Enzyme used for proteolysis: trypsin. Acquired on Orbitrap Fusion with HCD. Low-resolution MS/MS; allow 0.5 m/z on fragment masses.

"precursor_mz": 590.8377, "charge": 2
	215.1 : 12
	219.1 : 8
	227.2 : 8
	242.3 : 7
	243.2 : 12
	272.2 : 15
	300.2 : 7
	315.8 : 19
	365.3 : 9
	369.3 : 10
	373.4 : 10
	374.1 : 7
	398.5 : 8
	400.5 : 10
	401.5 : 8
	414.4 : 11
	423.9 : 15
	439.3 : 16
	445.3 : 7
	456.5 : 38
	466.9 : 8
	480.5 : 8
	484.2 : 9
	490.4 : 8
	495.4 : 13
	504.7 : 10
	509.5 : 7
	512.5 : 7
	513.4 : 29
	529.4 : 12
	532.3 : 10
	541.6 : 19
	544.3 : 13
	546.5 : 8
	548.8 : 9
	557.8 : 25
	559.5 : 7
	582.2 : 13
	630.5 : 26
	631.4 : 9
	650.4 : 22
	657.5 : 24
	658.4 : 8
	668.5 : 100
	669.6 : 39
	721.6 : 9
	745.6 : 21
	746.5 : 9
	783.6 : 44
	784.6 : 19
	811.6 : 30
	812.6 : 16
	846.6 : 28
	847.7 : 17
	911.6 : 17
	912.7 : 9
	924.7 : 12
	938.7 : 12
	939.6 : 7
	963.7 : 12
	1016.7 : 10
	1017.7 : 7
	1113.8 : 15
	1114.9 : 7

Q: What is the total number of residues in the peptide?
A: Its length is 11 residues.

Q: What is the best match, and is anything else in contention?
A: VGLKDPDRPIA (99%)

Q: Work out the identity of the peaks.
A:
mz,ion
300.2,y3
456.5,y4
668.5,y6
783.6,y7
911.6,y8
541.6,y10 2+
398.5,b4
513.4,b5
546.5,b10 2+
650.4,y6-H2O
495.4,b5-H2O
242.3,a3
582.2,prec-H2O 2+
669.6,y6 M+1
784.6,y7 M+1
912.7,y8 M+1